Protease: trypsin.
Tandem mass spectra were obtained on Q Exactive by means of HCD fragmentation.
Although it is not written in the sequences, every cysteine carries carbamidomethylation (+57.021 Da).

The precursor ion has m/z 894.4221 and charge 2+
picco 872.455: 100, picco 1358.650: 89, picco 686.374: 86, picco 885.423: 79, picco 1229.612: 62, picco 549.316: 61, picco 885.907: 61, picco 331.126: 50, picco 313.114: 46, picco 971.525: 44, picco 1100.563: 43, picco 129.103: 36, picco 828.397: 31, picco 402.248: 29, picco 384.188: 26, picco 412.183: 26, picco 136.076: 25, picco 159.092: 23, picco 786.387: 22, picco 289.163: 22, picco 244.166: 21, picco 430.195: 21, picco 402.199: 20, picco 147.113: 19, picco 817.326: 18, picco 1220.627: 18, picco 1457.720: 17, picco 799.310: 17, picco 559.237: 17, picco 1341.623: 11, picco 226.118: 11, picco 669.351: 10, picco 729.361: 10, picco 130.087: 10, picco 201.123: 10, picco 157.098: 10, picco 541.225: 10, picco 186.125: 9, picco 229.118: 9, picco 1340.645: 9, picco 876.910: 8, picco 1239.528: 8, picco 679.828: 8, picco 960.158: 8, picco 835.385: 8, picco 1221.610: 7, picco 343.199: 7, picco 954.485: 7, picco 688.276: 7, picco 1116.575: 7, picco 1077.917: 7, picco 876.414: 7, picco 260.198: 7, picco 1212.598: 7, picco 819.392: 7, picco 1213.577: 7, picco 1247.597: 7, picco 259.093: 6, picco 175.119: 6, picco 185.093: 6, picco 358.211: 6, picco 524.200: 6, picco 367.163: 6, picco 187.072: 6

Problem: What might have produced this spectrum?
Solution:
* ESNVEEEVWHFLRN 0.99

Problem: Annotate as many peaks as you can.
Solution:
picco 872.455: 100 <y6>, picco 1358.650: 89 <y10>, picco 686.374: 86 <y5>, picco 885.423: 79 <precursor-H2O(2+)>, picco 1229.612: 62 <y9>, picco 549.316: 61 <y4>, picco 885.907: 61 <precursor-NH3(2+)>, picco 331.126: 50 <b3>, picco 313.114: 46 <b3-H2O>, picco 971.525: 44 <y7>, picco 1100.563: 43 <y8>, picco 129.103: 36 <?>, picco 828.397: 31 <b13(2+)>, picco 402.248: 29 <y3>, picco 384.188: 26 <?>, picco 412.183: 26 <b4-H2O>, picco 136.076: 25 <?>, picco 159.092: 23 <Imm-W>, picco 786.387: 22 <y12(2+)>, picco 289.163: 22 <y2>, picco 244.166: 21 <?>, picco 430.195: 21 <b4>, picco 402.199: 20 <a4>, picco 147.113: 19 <?>, picco 817.326: 18 <b7>, picco 1220.627: 18 <?>, picco 1457.720: 17 <y11>, picco 799.310: 17 <b7-H2O>, picco 559.237: 17 <b5>, picco 1341.623: 11 <y10-NH3>, picco 226.118: 11 <?>, picco 669.351: 10 <y5-NH3>, picco 729.361: 10 <y11(2+)>, picco 130.087: 10 <?>, picco 201.123: 10 <VE-CO internal>, picco 157.098: 10 <?>, picco 541.225: 10 <b5-H2O>, picco 186.125: 9 <?>, picco 229.118: 9 <VE internal>, picco 1340.645: 9 <y10-H2O>, picco 876.910: 8 <?>, picco 1239.528: 8 <b10>, picco 679.828: 8 <y10(2+)>, picco 960.158: 8 <?>, picco 835.385: 8 <?>, picco 1221.610: 7 <?>, picco 343.199: 7 <?>, picco 954.485: 7 <?>, picco 688.276: 7 <b6>, picco 1116.575: 7 <?>, picco 1077.917: 7 <?>, picco 876.414: 7 <?>, picco 260.198: 7 <?>, picco 1212.598: 7 <?>, picco 819.392: 7 <b13-H2O(2+)>, picco 1213.577: 7 <?>, picco 1247.597: 7 <?>, picco 259.093: 6 <EE internal>, picco 175.119: 6 <?>, picco 185.093: 6 <?>, picco 358.211: 6 <?>, picco 524.200: 6 <?>, picco 367.163: 6 <?>, picco 187.072: 6 <?>